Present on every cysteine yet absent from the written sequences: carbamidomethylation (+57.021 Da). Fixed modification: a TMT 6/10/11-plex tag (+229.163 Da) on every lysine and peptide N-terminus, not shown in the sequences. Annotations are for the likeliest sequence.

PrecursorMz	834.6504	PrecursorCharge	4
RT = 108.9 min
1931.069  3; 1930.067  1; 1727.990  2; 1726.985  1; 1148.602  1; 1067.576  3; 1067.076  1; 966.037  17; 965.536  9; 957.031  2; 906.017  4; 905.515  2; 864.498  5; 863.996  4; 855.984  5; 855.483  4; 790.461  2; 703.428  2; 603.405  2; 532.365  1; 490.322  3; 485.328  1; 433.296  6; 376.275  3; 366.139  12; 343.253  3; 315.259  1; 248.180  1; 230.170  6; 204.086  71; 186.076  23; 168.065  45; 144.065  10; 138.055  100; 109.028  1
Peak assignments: {"y1": 376.275, "y2": 433.296, "y3": 532.365, "y5": 703.428, "y6": 790.461, "y8": 1067.576, "b1": 343.253, "b2": 490.322, "b3": 603.405, "a1": 315.259, "HexNAc fragment oxonium": 138.055, "HexNAc fragment oxonium": 144.065, "HexNAc-2H2O oxonium": 168.065, "HexNAc-H2O oxonium": 186.076, "HexNAc oxonium": 204.086, "HexHexNAc oxonium": 366.139, "Y0(2+)": 863.996, "Y1(2+)": 965.536, "Y2(2+)": 1067.076, "Y0": 1726.985, "Y1": 1930.067, "intact tag": 230.170, "Y0(2+)+i": 864.498, "Y1(2+)+i": 966.037, "Y0+i": 1727.990, "Y1+i": 1931.069}
Rank 1: LFLGNYSGNVGK plus an N-glycan near 1607 Da; its composition is open, taking the precursor as the M+2 isotope peak
Match confidence: probable

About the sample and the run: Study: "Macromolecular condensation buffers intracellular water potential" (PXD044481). The biological material was derived from Mus musculus. Lysis in urea, Lys-C/trypsin digestion, TMT10plex labelling, pooled, basic pH reverse-phase fractionation into 18 fractions, nanoLC-MS/MS on Q Exactive Plus, data-dependent acquisition. The sample: material: primary lung fibroblasts; tmt channels: control, hypoosmotic, hyperosmotic, low temperature, high temperature (duplicates) mixed in one run. Protein cleavage by trypsin. Frag. method: HCD.